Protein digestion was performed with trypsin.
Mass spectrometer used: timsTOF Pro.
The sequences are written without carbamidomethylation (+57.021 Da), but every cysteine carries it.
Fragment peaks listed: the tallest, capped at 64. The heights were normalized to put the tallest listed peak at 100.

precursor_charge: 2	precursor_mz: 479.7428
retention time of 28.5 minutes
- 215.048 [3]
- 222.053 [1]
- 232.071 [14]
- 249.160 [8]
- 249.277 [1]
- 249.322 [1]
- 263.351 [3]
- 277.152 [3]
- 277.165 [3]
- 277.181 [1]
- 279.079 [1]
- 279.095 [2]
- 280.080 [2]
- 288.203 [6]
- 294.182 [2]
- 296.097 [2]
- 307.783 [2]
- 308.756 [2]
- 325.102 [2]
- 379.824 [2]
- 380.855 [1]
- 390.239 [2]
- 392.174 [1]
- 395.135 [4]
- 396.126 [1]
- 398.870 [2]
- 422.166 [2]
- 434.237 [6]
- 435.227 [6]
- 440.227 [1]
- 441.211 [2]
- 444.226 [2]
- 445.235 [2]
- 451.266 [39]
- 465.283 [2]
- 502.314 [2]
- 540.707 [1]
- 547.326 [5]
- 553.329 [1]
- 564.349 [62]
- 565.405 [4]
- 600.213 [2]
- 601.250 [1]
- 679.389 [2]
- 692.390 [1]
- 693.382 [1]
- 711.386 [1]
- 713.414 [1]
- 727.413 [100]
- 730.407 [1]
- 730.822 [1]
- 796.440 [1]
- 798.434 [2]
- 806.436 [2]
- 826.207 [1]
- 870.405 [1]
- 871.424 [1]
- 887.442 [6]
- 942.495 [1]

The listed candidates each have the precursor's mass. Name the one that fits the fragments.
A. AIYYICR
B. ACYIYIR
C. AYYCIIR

Final answer: B, ACYIYIR.

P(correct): 0.99
Ions assigned:
- y2, 288.20
- y3, 451.27
- y4, 564.35
- y5, 727.41
- y6, 887.44
- y6++, 444.23
- b2, 232.07
- b3, 395.14
- y3-NH3, 434.24
- y4-NH3, 547.33
- internal-YI-CO, 249.16
- internal-YI, 277.15
- internal-IYI, 390.24